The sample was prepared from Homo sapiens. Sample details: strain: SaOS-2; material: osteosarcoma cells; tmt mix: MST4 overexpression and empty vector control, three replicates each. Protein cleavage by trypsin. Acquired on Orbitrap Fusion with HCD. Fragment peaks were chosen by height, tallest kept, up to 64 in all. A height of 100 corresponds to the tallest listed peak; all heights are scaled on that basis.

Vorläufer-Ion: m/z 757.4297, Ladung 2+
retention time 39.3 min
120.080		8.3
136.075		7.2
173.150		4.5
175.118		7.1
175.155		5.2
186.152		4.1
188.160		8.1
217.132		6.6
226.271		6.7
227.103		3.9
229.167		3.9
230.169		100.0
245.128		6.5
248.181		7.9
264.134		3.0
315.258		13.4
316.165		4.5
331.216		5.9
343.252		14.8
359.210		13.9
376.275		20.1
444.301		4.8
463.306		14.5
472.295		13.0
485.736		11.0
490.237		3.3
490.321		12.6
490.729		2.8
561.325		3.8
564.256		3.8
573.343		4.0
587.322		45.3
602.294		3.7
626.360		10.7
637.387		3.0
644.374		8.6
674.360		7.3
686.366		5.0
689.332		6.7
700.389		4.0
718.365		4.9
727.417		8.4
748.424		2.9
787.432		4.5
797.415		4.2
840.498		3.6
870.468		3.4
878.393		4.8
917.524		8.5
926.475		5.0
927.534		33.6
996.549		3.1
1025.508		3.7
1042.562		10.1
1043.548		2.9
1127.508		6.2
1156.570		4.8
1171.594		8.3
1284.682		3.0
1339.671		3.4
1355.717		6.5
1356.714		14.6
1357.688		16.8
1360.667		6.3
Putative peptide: [+229.1629]-IEN[+0.9840]SLTYSK[+229.1629]
Match confidence: very high
PTMs: a TMT 6/10/11-plex tag on the N-terminus, deamidation on N3 and a TMT 6/10/11-plex tag on K9; Formula: C62[13C]8H114N12[15N]2O22; Monoisotopic mass: 1512.8441 Da; Precursor error: +0.5 ppm; Explained intensity: 55%; Backbone bonds with an ion: 8 of 8; Protein match: ELMO domain-containing protein 2 (ELMOD2, Q8IZ81); Observed mass: 1512.845 Da
Identified fragments: 136.075: imm. Y | 230.169: intact tag | 315.258: a_1 | 343.252: b_1 | 376.275: y_1 | 444.301: a_2 | 463.306: y_2 | 472.295: b_2 | 587.322: b_3 | 626.360: y_3 | 674.360: b_4 | 727.417: y_4 | 748.424: p-H2O 2+ | 787.432: b_5 | 840.498: y_5 | 870.468: b_6-H2O | 927.534: y_6 | 1042.562: y_7 | 1171.594: y_8